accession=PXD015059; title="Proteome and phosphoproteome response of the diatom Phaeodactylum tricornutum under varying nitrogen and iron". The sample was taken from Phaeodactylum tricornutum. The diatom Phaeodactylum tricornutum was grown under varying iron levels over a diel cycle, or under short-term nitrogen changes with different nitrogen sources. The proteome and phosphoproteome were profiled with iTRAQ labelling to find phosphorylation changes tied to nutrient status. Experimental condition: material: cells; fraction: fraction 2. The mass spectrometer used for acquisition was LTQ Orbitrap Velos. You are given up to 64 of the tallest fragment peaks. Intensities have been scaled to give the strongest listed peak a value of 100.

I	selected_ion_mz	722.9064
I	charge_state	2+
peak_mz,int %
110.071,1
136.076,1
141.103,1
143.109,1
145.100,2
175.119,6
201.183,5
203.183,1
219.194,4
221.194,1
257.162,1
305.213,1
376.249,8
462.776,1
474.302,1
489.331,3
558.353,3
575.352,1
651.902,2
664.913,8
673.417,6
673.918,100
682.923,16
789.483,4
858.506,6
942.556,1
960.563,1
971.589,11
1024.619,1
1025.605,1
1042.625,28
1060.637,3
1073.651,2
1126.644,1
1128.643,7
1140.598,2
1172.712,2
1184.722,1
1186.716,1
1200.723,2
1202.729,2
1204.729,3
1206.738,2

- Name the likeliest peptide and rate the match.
  #1 [+304.2054]-ALS[+79.9663]TLTSIVR, 0.98

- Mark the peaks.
  m/z 175.119: y1
m/z 474.302: y4
m/z 575.352: y5
m/z 789.483: y7
m/z 376.249: b1
m/z 489.331: b2
m/z 257.162: y2-NH3
m/z 858.506: y8-H3PO4
m/z 971.589: y9-H3PO4
m/z 558.353: b3-H3PO4
m/z 960.563: b7-H3PO4
m/z 1073.651: b8-H3PO4
m/z 1172.712: b9-H3PO4
m/z 673.918: precursor-H3PO4^2
m/z 305.213: whole tag

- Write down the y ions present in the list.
  y1, y4, y5 and y7.